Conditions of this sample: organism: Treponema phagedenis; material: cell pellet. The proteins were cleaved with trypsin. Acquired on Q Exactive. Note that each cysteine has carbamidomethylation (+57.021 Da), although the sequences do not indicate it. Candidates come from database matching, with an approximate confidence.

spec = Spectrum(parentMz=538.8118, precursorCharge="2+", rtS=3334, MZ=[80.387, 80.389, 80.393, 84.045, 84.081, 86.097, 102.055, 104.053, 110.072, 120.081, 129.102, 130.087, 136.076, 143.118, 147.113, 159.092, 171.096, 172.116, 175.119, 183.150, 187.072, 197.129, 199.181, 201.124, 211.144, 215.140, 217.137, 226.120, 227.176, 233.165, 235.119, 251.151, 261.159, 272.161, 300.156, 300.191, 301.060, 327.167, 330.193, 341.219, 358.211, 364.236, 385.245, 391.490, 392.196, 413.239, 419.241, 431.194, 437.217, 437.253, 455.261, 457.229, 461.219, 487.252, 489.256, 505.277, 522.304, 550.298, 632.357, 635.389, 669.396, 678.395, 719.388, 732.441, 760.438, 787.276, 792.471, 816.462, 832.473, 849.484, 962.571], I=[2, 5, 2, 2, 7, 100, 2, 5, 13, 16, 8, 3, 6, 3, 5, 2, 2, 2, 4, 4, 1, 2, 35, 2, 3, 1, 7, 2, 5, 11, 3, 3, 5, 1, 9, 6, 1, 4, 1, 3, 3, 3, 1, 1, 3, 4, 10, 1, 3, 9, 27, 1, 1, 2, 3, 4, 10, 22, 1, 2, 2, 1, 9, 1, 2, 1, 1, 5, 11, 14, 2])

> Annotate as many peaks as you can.
84.081	immonium K-17
86.097	immonium L/I
120.081	immonium F
129.102	y1-18
130.087	y1-17
147.113	y1
233.165	a2
261.159	b2
358.211	y3
437.253	y4-18
455.261	y4
669.396	y6
816.462	b7

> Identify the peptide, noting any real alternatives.
IFFTLPPNK
ID confidence: 0.99

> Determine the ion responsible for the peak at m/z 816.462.
The peak at m/z 816.462 is assigned to b7, which represents the first 7 residues (IFFTLPP), charge 1+.

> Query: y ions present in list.
y1, y3, y4 and y6.